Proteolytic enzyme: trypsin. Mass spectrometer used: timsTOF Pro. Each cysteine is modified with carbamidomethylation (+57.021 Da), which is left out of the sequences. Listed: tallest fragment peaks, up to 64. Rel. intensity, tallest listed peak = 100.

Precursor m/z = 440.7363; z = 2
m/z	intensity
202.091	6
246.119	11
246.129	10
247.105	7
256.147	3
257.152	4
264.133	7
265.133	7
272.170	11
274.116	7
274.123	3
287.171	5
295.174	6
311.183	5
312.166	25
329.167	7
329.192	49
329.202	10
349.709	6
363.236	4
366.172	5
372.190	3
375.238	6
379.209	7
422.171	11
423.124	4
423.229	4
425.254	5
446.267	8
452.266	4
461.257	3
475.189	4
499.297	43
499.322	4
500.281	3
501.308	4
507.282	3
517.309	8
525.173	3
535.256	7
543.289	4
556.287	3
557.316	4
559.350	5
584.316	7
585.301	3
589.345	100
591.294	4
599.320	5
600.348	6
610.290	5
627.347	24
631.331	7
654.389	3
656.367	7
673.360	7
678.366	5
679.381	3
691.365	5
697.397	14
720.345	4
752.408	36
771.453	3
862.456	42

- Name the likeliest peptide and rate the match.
  - QYFLGPR (prob. 95%)

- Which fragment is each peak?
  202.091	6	none
246.119	11	none
246.129	10	none
247.105	7	none
256.147	3	none
257.152	4	none
264.133	7	a2
265.133	7	none
272.170	11	y2
274.116	7	b2-H2O
274.123	3	none
287.171	5	none
295.174	6	y5 2+
311.183	5	y3-H2O
312.166	25	y3-NH3
329.167	7	none
329.192	49	y3
329.202	10	none
349.709	6	none
363.236	4	none
366.172	5	none
372.190	3	none
375.238	6	none
379.209	7	none
422.171	11	b3-NH3
423.124	4	none
423.229	4	none
425.254	5	y4-NH3
446.267	8	none
452.266	4	none
461.257	3	none
475.189	4	none
499.297	43	none
499.322	4	none
500.281	3	none
501.308	4	none
507.282	3	none
517.309	8	none
525.173	3	none
535.256	7	b4-NH3
543.289	4	none
556.287	3	none
557.316	4	none
559.350	5	none
584.316	7	none
585.301	3	none
589.345	100	y5
591.294	4	b5-H2O
599.320	5	none
600.348	6	none
610.290	5	none
627.347	24	none
631.331	7	none
654.389	3	none
656.367	7	none
673.360	7	none
678.366	5	none
679.381	3	none
691.365	5	none
697.397	14	none
720.345	4	none
752.408	36	y6
771.453	3	none
862.456	42	none